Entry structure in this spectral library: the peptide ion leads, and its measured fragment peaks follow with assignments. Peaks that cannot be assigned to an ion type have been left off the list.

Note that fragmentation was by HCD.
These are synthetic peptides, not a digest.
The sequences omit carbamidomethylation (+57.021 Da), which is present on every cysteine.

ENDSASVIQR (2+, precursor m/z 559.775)
ion 102.055: 3 = a1
ion 159.076: 2 = int(SA)
ion 175.071: 4 = int(DS-28)
ion 175.119: 17 = y1
ion 185.056: 2 = int(DS-18)
ion 203.066: 3 = int(DS)
ion 216.097: 3 = a2
ion 226.082: 31 = b2-18
ion 227.064: 2 = b2-17
ion 230.076: 4 = int(ND)
ion 244.092: 7 = b2
ion 286.150: 6 = y2-17
ion 303.177: 22 = y2
ion 341.108: 18 = b3-18
ion 359.118: 4 = b3
ion 399.234: 4 = y3-17
ion 416.261: 41 = y3
ion 428.141: 17 = b4-18
ion 499.177: 4 = b5-18
ion 515.329: 29 = y4
ion 584.353: 2 = y5-18
ion 585.337: 2 = y5-17
ion 602.361: 100 = y5
ion 655.385: 2 = y6-18
ion 673.398: 57 = y6
ion 742.418: 3 = y7-18
ion 760.430: 41 = y7
ion 857.446: 3 = y8-18
ion 875.457: 40 = y8
ion 989.499: 2 = y9
Probability: 99%

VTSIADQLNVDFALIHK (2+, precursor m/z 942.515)
ion 101.071: 6 = immonium Q
ion 110.071: 28 = immonium H
ion 129.102: 9 = y1-18
ion 147.113: 9 = y1
ion 173.128: 59 = a2
ion 183.113: 39 = b2-18
ion 185.128: 7 = int(IA)
ion 187.071: 8 = int(AD)
ion 201.123: 42 = b2
ion 244.094: 14 = int(DQ)
ion 251.151: 22 = int(IH)
ion 254.149: 6 = int(SIA-18)
ion 266.161: 42 = y2-18
ion 270.145: 100 = b3-18
ion 272.161: 8 = int(SIA)
ion 284.171: 83 = y2
ion 288.156: 14 = b3
ion 300.154: 8 = int(IAD)
ion 302.173: 6 = int(TSI)
ion 315.129: 17 = int(ADQ)
ion 329.145: 7 = int(NVD)
ion 334.139: 15 = int(DFA)
ion 373.206: 10 = int(TSIA)
ion 383.229: 11 = b4-18
ion 397.254: 28 = y3
ion 401.236: 7 = b4
ion 428.216: 10 = int(IADQ)
ion 447.224: 16 = int(DFAL)
ion 476.210: 6 = int(NVDF)
ion 510.340: 14 = y4
ion 581.377: 16 = y5
ion 697.358: 6 = b7-18
ion 728.456: 20 = y6
ion 843.475: 25 = y7
ion 1039.575: 5 = y9-17
ion 1056.575: 25 = y9
ion 1169.660: 16 = y10
ion 1280.712: 13 = y11-17
ion 1297.708: 6 = y11
ion 1412.743: 15 = y12
ion 1483.809: 10 = y13
Probability: 99%

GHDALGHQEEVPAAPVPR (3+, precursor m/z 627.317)
ion 101.071: 3 = immonium Q
ion 102.055: 3 = immonium E
ion 110.071: 16 = immonium H
ion 141.102: 8 = int(PA-28)
ion 167.093: 19 = a2
ion 169.097: 15 = int(PA)
ion 175.119: 7 = y1
ion 195.087: 45 = b2
ion 240.133: 11 = int(PAA)
ion 253.093: 4 = int(HD)
ion 255.144: 20 = y2-17
ion 272.171: 10 = y2
ion 292.104: 5 = b3-18
ion 310.113: 13 = b3
ion 337.186: 3 = int(PAAP)
ion 344.661: 4 = b7(2+)
ion 354.214: 8 = y7(2+)
ion 381.150: 8 = b4
ion 387.153: 5 = int(QEE)
ion 408.688: 11 = b8(2+)
ion 436.256: 5 = int(PAAPV)
ion 466.241: 6 = a5
ion 468.292: 32 = y4
ion 473.212: 19 = b9(2+)
ion 494.233: 10 = b5
ion 529.224: 3 = b10-17(2+)
ion 537.733: 15 = b10(2+)
ion 539.327: 18 = y5
ion 551.257: 7 = b6
ion 610.368: 17 = y6
ion 660.322: 5 = a7
ion 688.317: 11 = b7
ion 690.395: 4 = y7-17
ion 707.419: 100 = y7
ion 806.487: 12 = y8
ion 816.375: 5 = b8
ion 935.528: 11 = y9
ion 1064.571: 9 = y10
ion 1074.467: 7 = b10
ion 1173.522: 4 = b11
ion 1192.629: 4 = y11
Probability: 99%

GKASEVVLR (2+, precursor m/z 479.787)
ion 169.097: 4 = b2-17
ion 175.119: 5 = y1
ion 186.124: 59 = b2
ion 239.150: 8 = b3-18
ion 240.134: 2 = b3-17
ion 257.161: 13 = b3
ion 288.203: 4 = y2
ion 344.191: 6 = b4
ion 387.272: 7 = y3
ion 473.235: 6 = b5
ion 486.339: 17 = y4
ion 572.303: 4 = b6
ion 615.381: 11 = y5
ion 702.414: 44 = y6
ion 755.449: 2 = y7-18
ion 773.453: 100 = y7
ion 784.458: 3 = b8
Probability: 99%